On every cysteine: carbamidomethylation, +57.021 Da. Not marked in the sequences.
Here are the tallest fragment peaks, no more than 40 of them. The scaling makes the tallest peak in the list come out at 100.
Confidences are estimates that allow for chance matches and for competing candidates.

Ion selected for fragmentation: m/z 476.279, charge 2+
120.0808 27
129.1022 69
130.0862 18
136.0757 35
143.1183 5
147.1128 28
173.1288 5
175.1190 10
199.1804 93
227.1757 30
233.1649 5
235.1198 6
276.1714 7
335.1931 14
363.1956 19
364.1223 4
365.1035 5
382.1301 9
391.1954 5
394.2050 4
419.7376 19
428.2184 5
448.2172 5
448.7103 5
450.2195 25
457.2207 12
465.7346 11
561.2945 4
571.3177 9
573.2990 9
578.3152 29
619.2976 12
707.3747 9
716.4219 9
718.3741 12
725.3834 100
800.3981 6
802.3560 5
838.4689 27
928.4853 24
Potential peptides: {"LLFKDSTK": "99%"}
Modified residues: none
Elemental formula: C44H74N10O13
Calculated mass: 950.5437 Da
Bonds covered: 6 of 7
Measured neutral mass: 950.543 Da
Order taken from the database: S6-T7
Annotation:
120.0808 imm(F)
129.1022 y1-H2O
130.0862 y1-NH3
147.1128 y1
199.1804 a2
227.1757 b2
276.1714 int. FK
335.1931 y3
363.1956 y6(2+)
391.1954 int. FKD
419.7376 y7(2+)
450.2195 y4
561.2945 y5-NH3
578.3152 y5
707.3747 y6-H2O
725.3834 y6
838.4689 y7

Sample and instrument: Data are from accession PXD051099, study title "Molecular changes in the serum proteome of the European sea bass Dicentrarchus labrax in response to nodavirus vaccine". Taxonomy: Dicentrarchus labrax. Experimental condition: material: blood serum. The proteins underwent trypsin digestion. Spectra from Orbitrap Exploris 480.